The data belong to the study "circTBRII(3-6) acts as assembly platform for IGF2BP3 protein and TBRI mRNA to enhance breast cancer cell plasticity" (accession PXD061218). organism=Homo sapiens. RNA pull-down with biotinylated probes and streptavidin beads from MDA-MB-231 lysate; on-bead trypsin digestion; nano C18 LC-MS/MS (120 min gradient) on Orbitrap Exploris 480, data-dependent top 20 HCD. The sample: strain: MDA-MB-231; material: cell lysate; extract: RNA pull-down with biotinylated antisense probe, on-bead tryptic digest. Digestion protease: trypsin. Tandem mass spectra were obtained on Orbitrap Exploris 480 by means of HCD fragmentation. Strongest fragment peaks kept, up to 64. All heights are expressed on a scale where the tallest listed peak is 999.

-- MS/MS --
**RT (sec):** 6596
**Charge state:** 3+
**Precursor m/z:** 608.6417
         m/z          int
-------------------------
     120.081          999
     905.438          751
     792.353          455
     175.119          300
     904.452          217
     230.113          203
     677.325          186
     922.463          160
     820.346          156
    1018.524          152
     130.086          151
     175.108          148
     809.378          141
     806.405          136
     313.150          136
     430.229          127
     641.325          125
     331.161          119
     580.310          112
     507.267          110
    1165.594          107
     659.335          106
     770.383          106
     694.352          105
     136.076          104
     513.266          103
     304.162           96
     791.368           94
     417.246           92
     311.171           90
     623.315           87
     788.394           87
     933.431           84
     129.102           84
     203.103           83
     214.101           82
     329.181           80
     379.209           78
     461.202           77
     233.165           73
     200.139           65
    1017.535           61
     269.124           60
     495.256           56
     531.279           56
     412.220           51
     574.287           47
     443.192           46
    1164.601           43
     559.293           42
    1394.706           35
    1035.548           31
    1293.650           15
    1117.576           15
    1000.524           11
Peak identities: no ion series assigned
Best hit: none found
Neutral mass: 1822.903 Da